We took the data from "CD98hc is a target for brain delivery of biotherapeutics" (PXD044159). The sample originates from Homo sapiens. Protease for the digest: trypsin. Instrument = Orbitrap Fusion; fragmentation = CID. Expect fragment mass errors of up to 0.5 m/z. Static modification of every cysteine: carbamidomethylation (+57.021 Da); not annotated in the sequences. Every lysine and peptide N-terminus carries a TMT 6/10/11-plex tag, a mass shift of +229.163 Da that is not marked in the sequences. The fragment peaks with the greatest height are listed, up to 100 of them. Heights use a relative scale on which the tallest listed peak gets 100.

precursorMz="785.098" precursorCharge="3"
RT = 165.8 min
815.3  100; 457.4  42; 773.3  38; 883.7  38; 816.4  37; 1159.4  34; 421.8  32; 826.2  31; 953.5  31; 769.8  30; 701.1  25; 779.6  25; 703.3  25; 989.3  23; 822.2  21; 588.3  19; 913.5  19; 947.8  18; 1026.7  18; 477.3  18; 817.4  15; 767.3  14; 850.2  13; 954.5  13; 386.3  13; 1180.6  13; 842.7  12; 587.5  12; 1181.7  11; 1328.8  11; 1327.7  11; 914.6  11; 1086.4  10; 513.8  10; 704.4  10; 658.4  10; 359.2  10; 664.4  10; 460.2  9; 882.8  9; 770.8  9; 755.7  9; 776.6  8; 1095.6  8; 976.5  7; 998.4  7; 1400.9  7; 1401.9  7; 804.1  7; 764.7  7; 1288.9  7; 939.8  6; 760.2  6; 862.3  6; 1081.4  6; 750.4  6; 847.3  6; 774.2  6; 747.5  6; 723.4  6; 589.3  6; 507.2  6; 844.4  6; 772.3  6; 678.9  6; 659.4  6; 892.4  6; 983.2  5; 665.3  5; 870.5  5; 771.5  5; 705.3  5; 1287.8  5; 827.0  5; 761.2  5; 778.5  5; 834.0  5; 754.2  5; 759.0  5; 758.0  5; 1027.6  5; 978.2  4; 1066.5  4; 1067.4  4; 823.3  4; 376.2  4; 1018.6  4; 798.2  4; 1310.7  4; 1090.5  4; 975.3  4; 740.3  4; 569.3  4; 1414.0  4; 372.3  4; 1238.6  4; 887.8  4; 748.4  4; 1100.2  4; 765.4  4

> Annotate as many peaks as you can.
- 359.2: y3+ +PSR
- 460.2: y4+ +T
- 588.3: y5+ +Q
- 703.3: y6+ +D
- 816.4: y7+ +L
- 953.5: y8+ +H
- 477.3: y8++
- 1066.5: y9+ +L
- 1180.6: y10+ +N
- 1327.7: y11+ +F
- 664.4: y11++
- 372.3: b2+ +AA
- 658.4: b5+ +QSA
- 386.3: b6++ +L
- 421.8: b7++ +A
- 913.5: b8+ +A
- 457.4: b8++
- 1026.7: b9+ +I
- 513.8: b9++
- 1287.8: b11+ +FN
- 1400.9: b12+ +L
- 701.1: b12++
- 769.8: b13++ +H
- 826.2: b14++ +L
- 883.7: b15++ +D
- 947.8: b16++ +Q
- 1310.7: y11-NH3+
- 569.3: b4-H2O+
- 587.5: b10++ or b4+
- 589.3: y5+ isotope
- 659.4: b5+ isotope
- 704.4: y6+ isotope
- 817.4: y7+ isotope
- 914.6: b8+ isotope
- 954.5: y8+ isotope
- 1027.6: b9+ isotope
- 1181.7: y10+ isotope
- 1328.8: y11+ isotope
- 1401.9: b12+ isotope

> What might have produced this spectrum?
AAQSALAAIFNLHLDQTPSR
Confidence: 99%

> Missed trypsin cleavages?
It has none.

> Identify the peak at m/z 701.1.
That's b12++ at m/z 701.1, in other words the first 12 residues (AAQSALAAIFNL), charge 2+.